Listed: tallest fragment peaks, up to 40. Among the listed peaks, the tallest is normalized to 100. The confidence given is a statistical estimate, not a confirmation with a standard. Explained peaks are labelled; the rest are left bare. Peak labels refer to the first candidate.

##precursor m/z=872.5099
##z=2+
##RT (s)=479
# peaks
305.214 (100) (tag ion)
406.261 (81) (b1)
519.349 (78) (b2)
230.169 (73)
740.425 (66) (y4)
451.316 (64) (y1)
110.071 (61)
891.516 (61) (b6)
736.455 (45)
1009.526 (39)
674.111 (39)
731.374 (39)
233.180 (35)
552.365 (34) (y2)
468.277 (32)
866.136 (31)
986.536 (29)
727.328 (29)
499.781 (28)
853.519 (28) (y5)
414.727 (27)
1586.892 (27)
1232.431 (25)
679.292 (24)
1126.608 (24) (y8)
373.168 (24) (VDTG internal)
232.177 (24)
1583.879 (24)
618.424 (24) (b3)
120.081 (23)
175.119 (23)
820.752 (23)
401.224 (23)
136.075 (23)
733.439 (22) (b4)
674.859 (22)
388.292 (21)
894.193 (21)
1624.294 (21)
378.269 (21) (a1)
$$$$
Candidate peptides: {"(+304.21)-TIVDTGIGMTK(+304.21)": "50%", "(+304.21)-TLVDTGIGMTK(+304.21)": "50%"}
I/L variants: identical fragment masses.
Neutral mass: 1743.005 Da

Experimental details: The analysed material came from Homo sapiens. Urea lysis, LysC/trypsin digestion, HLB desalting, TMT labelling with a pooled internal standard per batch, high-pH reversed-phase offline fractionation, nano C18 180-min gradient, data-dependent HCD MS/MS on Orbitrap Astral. Conditions of this sample: run type: fraction series; material: spinal cord tissue; extract: high-pH reversed-phase peptide fraction; fraction: 06. Enzymatic digestion was performed using trypsin. Spectra were recorded on Orbitrap Astral using HCD fragmentation.